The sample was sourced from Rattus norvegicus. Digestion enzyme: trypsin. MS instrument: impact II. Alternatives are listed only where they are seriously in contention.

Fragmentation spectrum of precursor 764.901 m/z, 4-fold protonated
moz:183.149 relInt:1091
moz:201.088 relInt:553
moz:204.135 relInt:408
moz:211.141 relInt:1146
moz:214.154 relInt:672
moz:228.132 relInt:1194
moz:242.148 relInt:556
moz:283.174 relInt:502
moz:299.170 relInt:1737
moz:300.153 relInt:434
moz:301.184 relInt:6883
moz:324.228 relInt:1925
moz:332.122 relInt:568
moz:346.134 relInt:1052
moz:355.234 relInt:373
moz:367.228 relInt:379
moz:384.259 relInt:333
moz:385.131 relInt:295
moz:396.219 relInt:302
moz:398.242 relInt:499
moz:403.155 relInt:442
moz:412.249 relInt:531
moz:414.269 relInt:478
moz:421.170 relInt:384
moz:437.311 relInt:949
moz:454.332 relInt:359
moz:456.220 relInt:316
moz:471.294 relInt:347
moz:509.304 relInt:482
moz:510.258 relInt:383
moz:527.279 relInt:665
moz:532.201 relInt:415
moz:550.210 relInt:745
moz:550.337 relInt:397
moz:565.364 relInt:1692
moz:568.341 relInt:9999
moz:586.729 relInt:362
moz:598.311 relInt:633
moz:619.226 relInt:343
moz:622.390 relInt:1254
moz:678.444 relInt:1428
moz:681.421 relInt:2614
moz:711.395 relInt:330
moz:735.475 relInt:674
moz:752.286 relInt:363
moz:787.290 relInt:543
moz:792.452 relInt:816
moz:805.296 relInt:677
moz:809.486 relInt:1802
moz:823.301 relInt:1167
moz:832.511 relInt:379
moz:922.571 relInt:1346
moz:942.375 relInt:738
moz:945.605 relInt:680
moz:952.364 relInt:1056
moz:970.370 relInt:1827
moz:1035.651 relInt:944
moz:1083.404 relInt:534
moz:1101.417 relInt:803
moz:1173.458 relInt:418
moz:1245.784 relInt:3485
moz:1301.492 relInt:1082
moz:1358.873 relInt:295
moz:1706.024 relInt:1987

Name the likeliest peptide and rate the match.
ESFGEDTGFMAEVLNAIPILLQIPGLPGK
Probability: 0.99

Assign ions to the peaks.
183.149 [internal IP-CO], 204.135 [y2], 211.141 [internal IP], 214.154 [internal LQ-CO], 228.132 [internal LN], 242.148 [internal LQ], 283.174 [y3-H2O], 299.170 [internal LNA], 300.153 [internal AEV], 301.184 [y3], 324.228 [internal IPI], 346.134 [b3-H2O], 355.234 [internal LLQ], 396.219 [internal NAIP], 403.155 [b4-H2O], 414.269 [y4], 421.170 [b4], 437.311 [internal IPIL], 471.294 [y5], 532.201 [b5-H2O], 550.210 [b5], 565.364 [internal PILLQ], 568.341 [y6], 681.421 [y7], 792.452 [y8-NH3], 805.296 [b8-H2O], 809.486 [y8], 823.301 [b8], 922.571 [y9], 942.375 [a9], 952.364 [b9-H2O], 970.370 [b9], 1035.651 [y10], 1083.404 [b10-H2O], 1101.417 [b10], 1245.784 [y12], 1301.492 [b12], 1358.873 [y13]

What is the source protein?
Cytochrome P450 2D26 (Cyp2d26, P10634), residues 214 to 242.

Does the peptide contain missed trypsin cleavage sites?
Zero missed sites.